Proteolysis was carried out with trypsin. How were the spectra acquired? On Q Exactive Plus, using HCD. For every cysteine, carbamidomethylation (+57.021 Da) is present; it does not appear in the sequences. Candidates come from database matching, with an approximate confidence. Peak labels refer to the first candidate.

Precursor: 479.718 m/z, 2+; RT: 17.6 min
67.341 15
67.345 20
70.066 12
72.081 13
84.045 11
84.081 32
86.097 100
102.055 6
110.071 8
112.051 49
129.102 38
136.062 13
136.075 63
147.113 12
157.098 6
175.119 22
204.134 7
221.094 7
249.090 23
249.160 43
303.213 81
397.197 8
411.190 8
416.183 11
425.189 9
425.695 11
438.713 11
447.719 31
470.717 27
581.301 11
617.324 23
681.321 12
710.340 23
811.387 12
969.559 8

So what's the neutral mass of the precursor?
957.421 Da [(m/z − 1.00728) × 2].

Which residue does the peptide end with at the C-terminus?
Residue: arginine (R).

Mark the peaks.
* 175.119 = y1 +R
* 303.213 = y2 +K
* 581.301 = y4 +YD
* 710.340 = y5 +E
* 811.387 = y6 +T
* 249.090 = b2 +M[Oxidation]T
* 397.197 = y6-H2O(2+)
* 221.094 = a2
* 447.719 = precursor-CH4SO(2+)
* 470.717 = precursor-H2O(2+)
* 84.045 = E-H2O immonium
* 84.081 = K-NH3 immonium
* 102.055 = E immonium
* 136.075 = Y immonium

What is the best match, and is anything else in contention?
1. M[Oxidation]TEYDKR (99%)

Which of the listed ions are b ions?
b2.

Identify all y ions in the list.
y1, y2, y4, y5 and y6.